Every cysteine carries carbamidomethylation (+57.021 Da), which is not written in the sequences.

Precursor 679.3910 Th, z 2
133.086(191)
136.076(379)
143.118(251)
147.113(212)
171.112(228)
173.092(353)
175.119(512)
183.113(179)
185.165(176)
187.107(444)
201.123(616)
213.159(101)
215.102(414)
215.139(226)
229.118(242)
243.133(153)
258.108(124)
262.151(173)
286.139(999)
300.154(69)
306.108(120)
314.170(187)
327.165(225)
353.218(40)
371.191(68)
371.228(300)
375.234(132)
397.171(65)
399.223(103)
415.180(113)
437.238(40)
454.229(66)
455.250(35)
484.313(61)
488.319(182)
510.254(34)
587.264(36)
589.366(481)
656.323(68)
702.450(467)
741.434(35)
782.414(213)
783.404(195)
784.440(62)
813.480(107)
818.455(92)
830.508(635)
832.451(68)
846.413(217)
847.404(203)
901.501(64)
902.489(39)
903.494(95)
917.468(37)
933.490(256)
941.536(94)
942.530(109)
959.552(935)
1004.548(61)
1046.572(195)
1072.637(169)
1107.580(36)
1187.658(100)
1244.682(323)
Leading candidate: IGDIEQLTIISR
Match probability: 99%
Alternatives: nothing close
Mods: none
Elemental formula: C59H104N16O20
Theoretical neutral mass: 1356.7613 Da
Precursor mass error: +4.5 ppm
Share of listed intensity explained: 62%
Cleavages seen: 11 of 11
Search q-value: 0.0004
Observed mass: 1356.767 Da
Labelled peaks:
a2 143.118
b2 171.112
y1 175.119
internal-IS-H2O 183.113
internal-IS 201.123
internal-LT 215.139
internal-DI 229.118
internal-IE 243.133
internal-EQ 258.108
y2 262.151
b3 286.139
internal-IEQ 371.191
a4 371.228
y3 375.234
b4 399.223
internal-GDIE 415.180
y4 488.319
b5-H2O 510.254
y5 589.366
b6 656.323
y6 702.450
y7-NH3 813.480
y7 830.508
y8-H2O 941.536
y8-NH3 942.530
y8 959.552
y9 1072.637
y10 1187.658
y11 1244.682

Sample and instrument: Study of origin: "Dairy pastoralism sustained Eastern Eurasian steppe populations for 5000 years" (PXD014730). Sample conditions: organism: Homo sapiens (ancient); material: dental calculus; extract: demineralized, SP3 protein extraction. The protease used was trypsin. Mass spectrometer: Q Exactive.